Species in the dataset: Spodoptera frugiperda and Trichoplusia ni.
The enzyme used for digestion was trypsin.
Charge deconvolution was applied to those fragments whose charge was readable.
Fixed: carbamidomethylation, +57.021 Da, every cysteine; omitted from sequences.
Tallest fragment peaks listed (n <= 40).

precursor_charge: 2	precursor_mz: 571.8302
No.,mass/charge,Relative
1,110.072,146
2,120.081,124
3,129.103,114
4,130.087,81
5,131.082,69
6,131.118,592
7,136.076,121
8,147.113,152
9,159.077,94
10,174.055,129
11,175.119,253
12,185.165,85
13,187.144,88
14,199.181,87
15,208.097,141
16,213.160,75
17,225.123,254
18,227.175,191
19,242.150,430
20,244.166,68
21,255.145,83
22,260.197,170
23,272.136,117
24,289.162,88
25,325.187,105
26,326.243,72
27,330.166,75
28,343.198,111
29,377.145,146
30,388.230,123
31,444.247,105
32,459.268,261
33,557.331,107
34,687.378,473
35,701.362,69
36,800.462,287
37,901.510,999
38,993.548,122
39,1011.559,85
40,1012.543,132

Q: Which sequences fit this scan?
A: LQTLDLAVNR (very high)

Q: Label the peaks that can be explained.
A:
y1 175.119
b2-NH3 225.123
b2 242.150
y2-NH3 272.136
y2 289.162
b3-H2O 325.187
int. TLD 330.166
b3 343.198
y3 388.230
y4 459.268
y6 687.378
y7 800.462
y8 901.510
y9-H2O 1011.559
y9-NH3 1012.543

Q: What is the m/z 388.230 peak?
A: m/z 388.230 is y3: the last 3 residues (VNR), charge 1+.

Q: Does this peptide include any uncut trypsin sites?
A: There are none.